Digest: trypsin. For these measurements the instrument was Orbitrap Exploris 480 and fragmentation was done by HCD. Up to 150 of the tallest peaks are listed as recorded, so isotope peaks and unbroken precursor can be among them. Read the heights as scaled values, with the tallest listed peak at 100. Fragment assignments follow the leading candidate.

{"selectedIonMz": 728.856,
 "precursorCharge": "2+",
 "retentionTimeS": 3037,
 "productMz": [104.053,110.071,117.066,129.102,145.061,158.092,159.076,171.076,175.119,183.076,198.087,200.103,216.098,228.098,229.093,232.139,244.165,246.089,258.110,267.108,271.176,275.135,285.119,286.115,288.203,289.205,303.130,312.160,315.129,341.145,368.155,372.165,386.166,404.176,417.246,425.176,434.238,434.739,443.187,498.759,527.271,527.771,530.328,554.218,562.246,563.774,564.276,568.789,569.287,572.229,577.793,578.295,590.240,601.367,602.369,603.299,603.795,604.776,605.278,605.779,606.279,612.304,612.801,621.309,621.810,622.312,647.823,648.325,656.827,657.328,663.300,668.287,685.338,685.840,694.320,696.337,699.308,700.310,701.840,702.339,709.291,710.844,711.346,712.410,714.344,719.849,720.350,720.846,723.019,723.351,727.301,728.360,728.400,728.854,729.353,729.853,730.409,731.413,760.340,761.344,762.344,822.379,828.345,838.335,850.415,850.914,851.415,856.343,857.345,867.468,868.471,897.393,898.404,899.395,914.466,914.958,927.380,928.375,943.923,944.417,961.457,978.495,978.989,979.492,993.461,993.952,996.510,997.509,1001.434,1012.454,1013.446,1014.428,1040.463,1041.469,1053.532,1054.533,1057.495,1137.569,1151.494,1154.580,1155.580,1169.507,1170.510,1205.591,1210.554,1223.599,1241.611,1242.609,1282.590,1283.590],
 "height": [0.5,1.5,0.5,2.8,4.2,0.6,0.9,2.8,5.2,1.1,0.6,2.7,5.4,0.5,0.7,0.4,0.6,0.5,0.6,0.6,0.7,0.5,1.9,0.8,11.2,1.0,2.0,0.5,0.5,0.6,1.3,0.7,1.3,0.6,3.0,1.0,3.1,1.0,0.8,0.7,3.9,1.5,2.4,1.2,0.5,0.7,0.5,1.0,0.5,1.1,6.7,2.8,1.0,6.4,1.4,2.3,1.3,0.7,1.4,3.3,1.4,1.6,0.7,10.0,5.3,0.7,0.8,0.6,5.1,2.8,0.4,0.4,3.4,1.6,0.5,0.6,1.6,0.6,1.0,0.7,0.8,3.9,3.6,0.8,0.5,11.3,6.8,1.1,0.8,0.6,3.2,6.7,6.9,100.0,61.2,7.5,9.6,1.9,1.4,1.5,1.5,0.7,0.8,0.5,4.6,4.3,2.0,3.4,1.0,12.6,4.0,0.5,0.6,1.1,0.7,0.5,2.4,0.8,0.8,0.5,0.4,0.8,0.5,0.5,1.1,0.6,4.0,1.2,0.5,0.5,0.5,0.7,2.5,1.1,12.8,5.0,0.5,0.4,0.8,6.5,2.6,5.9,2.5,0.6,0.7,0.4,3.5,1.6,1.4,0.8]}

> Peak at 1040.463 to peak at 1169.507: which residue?
The difference is 129.044, which corresponds to glutamate (E), residue mass 129.043.

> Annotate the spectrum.
y1+ = 175.119, y2+ = 288.203, y3+ = 417.246, y4+ = 530.328, y5+ = 601.367, y7+ = 867.468, y7++ = 434.238, y8+ = 996.510, y8++ = 498.759, y9+ = 1053.532, y9++ = 527.271, y10+ = 1154.580, y10++ = 577.793, y11+ = 1241.611, y11++ = 621.309, y12++ = 656.827, y13++ = 685.338, b2+ = 145.061, b3+ = 216.098, b4+ = 303.130, b5+ = 404.176, b7+ = 590.240, b9+ = 856.343, b10+ = 927.380, b11+ = 1040.463, b12+ = 1169.507, b13+ = 1282.590, y1-NH3+ = 158.092, y2-NH3+ = 271.176, y8-H2O+ = 978.495, y10-H2O++ = 568.789, y11-H2O+ = 1223.599, y11-H2O++ = 612.304, y12-H2O++ = 647.823, b3-H2O+ = 198.087, b4-H2O+ = 285.119, b5-H2O+ = 386.166, b6-H2O+ = 443.187, b7-H2O+ = 572.229, b8-H2O+ = 709.291, b9-H2O+ = 838.335, b12-H2O+ = 1151.494, a2+ = 117.066, a4+ = 275.135, a7+ = 562.246, a9+ = 828.345, p-H2O++ = 719.849, p++ = 728.854, int. AS = 159.076, int. EH = 267.108, int. TGEH = 425.176, imm. H = 110.071, y2+ 13C = 289.205, y7++ 13C = 434.739, y9++ 13C = 527.771, y10-H2O++ 13C = 569.287, y10++ 13C = 578.295, y5+ 13C = 602.369, y11-H2O++ 13C = 612.801, y11++ 13C = 621.810, y11++ 13C2 = 622.312, y12-H2O++ 13C = 648.325, y12++ 13C = 657.328, y13++ 13C = 685.840, p-H2O++ 13C = 720.350, p-H2O++ 13C2 = 720.846, p++ 13C = 729.353, p++ 13C2 = 729.853, b9+ 13C = 857.345, y7+ 13C = 868.471, b10+ 13C = 928.375, y8-H2O+ 13C = 979.492, y8+ 13C = 997.509, b11+ 13C = 1041.469, y9+ 13C = 1054.533, y10+ 13C = 1155.580, b12+ 13C = 1170.510, y11+ 13C = 1242.609, b13+ 13C = 1283.590

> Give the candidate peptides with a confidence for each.
SGASTGEHEALELR [0.99]